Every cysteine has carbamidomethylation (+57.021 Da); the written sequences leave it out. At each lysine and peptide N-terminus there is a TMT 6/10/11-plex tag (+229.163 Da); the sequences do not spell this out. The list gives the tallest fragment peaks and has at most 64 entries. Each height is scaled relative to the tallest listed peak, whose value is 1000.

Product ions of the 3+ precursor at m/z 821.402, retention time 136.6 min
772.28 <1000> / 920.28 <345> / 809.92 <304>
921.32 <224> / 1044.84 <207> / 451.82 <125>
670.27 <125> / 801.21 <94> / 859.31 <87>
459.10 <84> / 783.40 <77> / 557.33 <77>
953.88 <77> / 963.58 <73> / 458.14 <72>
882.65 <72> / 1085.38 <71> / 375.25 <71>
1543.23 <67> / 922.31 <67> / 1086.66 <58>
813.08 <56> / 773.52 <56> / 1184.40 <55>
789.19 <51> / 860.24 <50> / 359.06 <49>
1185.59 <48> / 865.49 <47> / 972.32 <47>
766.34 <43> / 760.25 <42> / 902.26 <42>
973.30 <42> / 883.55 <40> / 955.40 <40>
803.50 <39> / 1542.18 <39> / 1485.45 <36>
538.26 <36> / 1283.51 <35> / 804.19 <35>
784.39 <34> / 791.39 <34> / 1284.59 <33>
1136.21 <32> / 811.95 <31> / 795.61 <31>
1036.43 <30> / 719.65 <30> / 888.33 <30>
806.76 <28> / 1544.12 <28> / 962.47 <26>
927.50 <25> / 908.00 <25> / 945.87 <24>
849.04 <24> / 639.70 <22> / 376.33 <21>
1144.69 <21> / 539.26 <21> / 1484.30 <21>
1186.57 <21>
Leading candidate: SIGSSGTTPPYCCVDLYSLR
How sure: 0.90
Competing matches: -
Modified residues: only the fixed ones | Elemental formula: C103[13C]4H169N26[15N]O35S2 | Backbone bonds with an ion: 6 of 19 | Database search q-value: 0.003 | From protein: BCAS3 microtubule associated cell migration factor (Bcas3, Q8CCN5) | Taxon: Mus musculus
Matched peaks: 375.25 [y(3)], 376.33 [y(3) M+1], 451.82 [b(8)-H2O^2+], 459.10 [a(3)], 538.26 [y(4)], 766.34 [y(6)], 772.28 [y(12)^2+], 801.21 [b(7)-H2O], 849.04 [b(14)^2+], 865.49 [y(7)], 920.28 [b(8)], 921.32 [b(8) M+1], 1044.84 [b(17)^2+], 1144.69 [b(19)^2+]

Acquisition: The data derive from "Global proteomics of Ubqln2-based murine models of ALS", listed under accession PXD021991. Species in the dataset: Homo sapiens and Mus musculus. Sample conditions: material: hippocampus; tmt channels: Ubqln2 knockout and wild type littermates mixed; method: TMT10-plex SPS-MS3, Orbitrap Fusion; fraction: 8. Proteolytic enzyme: trypsin. MS/MS fragmentation: CID. MS2 resolution: low (0.5 m/z tolerance).